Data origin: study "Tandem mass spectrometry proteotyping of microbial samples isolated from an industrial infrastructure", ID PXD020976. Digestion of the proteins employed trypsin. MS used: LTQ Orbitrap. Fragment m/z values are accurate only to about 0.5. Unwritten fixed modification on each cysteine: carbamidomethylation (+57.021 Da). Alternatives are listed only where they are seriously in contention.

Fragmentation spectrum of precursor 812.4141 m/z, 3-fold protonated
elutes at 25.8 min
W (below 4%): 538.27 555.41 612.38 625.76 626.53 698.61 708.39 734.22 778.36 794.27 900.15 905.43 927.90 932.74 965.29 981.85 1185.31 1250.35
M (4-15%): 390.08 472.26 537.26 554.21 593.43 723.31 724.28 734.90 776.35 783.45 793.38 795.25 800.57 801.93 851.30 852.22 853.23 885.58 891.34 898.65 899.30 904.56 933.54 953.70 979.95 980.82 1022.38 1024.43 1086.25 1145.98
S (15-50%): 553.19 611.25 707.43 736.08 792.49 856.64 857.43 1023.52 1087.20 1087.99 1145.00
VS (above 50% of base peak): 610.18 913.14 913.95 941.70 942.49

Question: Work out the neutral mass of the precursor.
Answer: Neutral mass: 2434.220 Da; formula: (m/z − 1.00728) × 3.

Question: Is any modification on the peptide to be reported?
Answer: Modifications to report: none.

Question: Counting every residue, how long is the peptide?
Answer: Number of residues: 21.

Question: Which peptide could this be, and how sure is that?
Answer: AETWGIQHTLLYGIELGYQDK (high, 99%)

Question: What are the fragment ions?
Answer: {"913.95": "b16++", "610.18": "y5", "941.70": "b17++", "553.19": "y4", "857.43": "b15++", "792.49": "b14++", "1023.52": "b18++", "1087.99": "b19++", "1145.00": "b20++", "611.25": "y5 isotope", "707.43": "b12++", "736.08": "b13++", "723.31": "y6", "852.22": "y7", "904.56": "b16-H2O++", "554.21": "y4 isotope", "1022.38": "y9", "390.08": "y3", "724.28": "y6 isotope", "853.23": "y7 isotope", "625.76": "b11++"}